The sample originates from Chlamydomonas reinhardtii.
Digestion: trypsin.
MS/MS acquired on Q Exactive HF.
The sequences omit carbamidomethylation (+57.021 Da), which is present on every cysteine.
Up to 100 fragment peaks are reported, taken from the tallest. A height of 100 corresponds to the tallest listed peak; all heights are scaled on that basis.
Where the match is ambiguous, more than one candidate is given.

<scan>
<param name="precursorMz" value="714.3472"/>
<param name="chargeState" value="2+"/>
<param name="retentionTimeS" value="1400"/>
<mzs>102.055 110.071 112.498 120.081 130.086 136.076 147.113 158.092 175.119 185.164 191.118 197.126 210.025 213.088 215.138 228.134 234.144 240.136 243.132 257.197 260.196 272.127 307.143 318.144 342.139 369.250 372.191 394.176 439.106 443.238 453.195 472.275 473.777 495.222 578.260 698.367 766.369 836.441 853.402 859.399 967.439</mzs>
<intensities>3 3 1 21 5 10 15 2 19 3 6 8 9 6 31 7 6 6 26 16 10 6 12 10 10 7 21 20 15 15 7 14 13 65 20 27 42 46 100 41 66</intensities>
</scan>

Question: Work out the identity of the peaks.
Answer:
147.113 y1 +K
307.143 y2 +C
394.176 y3 +S
495.222 y4 +T
766.369 y7 +GTI
853.402 y8 +S
967.439 y9 +N
243.132 b2 +EL
130.086 y1-NH3
372.191 b3-H2O
443.238 b4-H2O
102.055 a1
215.138 a2
120.081 imm F

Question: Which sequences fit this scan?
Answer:
1) ELFANSGTITSCK - 0.99

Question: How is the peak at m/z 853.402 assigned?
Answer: The annotation at m/z 853.402 is y8, which stands for the last 8 residues (SGTITSCK), charge 1+.